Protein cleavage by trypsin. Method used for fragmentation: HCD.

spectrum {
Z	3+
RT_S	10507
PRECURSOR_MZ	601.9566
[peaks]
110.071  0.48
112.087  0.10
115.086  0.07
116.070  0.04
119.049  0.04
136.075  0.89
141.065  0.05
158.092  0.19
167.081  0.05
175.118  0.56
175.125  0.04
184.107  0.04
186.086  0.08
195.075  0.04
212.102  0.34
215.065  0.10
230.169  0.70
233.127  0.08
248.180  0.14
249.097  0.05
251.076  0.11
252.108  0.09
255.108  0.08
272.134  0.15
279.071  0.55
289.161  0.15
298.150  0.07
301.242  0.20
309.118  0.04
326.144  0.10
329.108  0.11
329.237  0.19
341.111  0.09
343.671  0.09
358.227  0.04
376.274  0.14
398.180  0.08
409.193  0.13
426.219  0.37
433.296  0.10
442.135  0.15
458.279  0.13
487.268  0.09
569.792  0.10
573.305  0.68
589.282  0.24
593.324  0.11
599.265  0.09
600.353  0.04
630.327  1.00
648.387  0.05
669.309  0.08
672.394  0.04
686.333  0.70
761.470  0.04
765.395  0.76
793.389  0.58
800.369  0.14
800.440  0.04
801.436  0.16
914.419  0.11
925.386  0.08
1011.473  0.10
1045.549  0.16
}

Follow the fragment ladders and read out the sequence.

The precursor's neutral mass is 1802.848 Da, given m/z 601.9566 and charge 3+.

y ions: C-terminus first, starting mass water plus a proton (19.018):
y1 175.118: +156.100 = R
y2 289.161: +114.043 = N
y3 426.219: +137.058 = H
y4 589.282: +163.063 = Y
y5 686.333: +97.051 = P
y6 800.369: +114.036 = N
y7 914.419: +114.050 = N
y8 1011.473: +97.054 = P
From the last y ion to the whole peptide (MH+): 792.38 = a gap of unknown composition

Reading from the N-terminal end, the b series starts at a proton (1.007):
b1 329.237: +328.230 = V with the terminal +229.16
b2 458.279: +129.042 = E
b3 573.305: +115.026 = D
b4 630.327: +57.022 = G
b5 793.389: +163.062 = Y

The peptide assignment is (+229.16)-VEDGYPNNPYHNR, for which the calculated mass is 1802.854 Da.

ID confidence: 99%
Marked peaks: y1 at 175.118, y2 at 289.161, y3 at 426.219, y4 at 589.282, y5 at 686.333, y5++ at 343.671, y6 at 800.369, y7 at 914.419, y8 at 1011.473, b1 at 329.237, b2 at 458.279, b3 at 573.305, b4 at 630.327, b5 at 793.389, y1-NH3 at 158.092, y2-NH3 at 272.134, y3-NH3 at 409.193, y5-NH3 at 669.309, a1 at 301.242, a5 at 765.395, internal-PN-CO at 184.107, internal-PN at 212.102, internal-HN at 252.108, internal-PNN at 326.144, internal-PYH at 398.180, Imm-H at 110.071, Imm-R-NH3 at 112.087, Imm-Y at 136.075, whole tag at 230.169